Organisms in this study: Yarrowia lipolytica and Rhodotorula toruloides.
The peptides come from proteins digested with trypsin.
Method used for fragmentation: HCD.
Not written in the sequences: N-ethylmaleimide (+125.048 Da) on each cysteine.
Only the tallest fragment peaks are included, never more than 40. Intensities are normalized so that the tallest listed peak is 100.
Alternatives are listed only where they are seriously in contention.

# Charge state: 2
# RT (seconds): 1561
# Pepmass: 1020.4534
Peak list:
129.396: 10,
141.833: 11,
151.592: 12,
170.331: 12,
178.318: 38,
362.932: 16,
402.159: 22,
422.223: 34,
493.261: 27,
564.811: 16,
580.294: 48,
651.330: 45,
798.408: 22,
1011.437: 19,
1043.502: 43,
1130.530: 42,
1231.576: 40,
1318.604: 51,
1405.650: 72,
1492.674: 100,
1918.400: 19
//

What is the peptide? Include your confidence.
SSSSAQSSSTSSSAFASASSTK
Estimated confidence: 0.99

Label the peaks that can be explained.
b5-H2O = 402.159; y4 = 422.223; y5 = 493.261; y6 = 580.294; y7 = 651.330; y8 = 798.408; parent-H2O 2+ = 1011.437; y11 = 1043.502; y12 = 1130.530; y13 = 1231.576; y14 = 1318.604; y15 = 1405.650; y16 = 1492.674

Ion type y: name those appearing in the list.
y4, y5, y6, y7, y8, y11, y12, y13, y14, y15 and y16.

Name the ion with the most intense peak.
The ion y16 gives the peak at m/z 1492.674; it corresponds to the last 16 residues (SSSTSSSAFASASSTK), charge 1+.